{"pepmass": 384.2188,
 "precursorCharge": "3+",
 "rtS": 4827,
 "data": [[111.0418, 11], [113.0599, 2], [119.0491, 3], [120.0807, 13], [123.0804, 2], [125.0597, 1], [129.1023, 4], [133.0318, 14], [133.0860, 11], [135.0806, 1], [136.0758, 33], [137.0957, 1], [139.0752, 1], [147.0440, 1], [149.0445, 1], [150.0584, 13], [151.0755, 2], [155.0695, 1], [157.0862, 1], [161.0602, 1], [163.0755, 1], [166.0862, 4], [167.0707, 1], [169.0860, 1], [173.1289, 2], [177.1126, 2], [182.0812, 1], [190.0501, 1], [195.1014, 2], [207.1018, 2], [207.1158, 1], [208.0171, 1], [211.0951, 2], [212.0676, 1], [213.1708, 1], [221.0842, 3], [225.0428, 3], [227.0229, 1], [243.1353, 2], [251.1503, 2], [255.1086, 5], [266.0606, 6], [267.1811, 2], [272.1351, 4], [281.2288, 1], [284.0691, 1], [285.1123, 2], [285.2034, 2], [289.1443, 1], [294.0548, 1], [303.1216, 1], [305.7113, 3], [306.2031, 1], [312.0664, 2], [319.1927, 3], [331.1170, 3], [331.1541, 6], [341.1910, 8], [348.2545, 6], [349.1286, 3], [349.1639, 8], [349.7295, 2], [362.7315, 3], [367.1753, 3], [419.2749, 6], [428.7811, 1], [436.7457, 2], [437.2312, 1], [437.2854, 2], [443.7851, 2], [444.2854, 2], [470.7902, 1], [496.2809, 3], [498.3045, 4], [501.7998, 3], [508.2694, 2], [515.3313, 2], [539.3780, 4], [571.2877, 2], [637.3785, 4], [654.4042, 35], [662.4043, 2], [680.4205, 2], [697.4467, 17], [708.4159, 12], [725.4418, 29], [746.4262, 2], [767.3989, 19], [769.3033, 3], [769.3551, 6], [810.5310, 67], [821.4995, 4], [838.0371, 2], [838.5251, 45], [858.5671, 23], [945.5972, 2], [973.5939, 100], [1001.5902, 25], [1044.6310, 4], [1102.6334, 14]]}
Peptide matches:
  DRLLRAIYM: firm
Modified residues: none
Formula: C51H87N15O13S
Calculated monoisotopic mass: 1149.6328 Da
Precursor error: +1.5 ppm
Explained intensity: 59%
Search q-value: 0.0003
Source protein: Beta-1,3-galactosyl-O-glycosyl-glycoprotein beta-1,6-N-acetylglucosaminyltransferase (GCNT1, Q02742)
Taxon: Homo sapiens
Stretches of unproven order: D1-R2
Fragment assignments: y1 +M = 150.0584, b2 +DR = 272.1351, b4 +LL = 498.3045, b5 +R = 654.4042, b6 +A = 725.4418, b7 +I = 838.5251, b8 +Y = 1001.5902, b2-NH3 = 255.1086, b5-NH3 = 637.3785, b5-NH3++ = 319.1927, b6-NH3 = 708.4159, b7-NH3 = 821.4995, a6 = 697.4467, a7 = 810.5310, a8 = 973.5939, internal RLLR = 539.3780, imm(Y) = 136.0758

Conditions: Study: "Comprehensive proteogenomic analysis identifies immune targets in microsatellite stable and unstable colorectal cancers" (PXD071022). Source organism: Homo sapiens. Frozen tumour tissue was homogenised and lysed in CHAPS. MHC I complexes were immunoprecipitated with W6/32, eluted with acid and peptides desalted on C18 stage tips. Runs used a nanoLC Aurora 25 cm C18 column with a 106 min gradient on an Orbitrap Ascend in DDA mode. Sample conditions: material: primary tumor tissue (colon); clinical group: colorectal adenocarcinoma; extract: HLA class I peptides (W6/32 immunoprecipitation). No protease step here; the peptides were measured undigested. The instrument used was Orbitrap Ascend.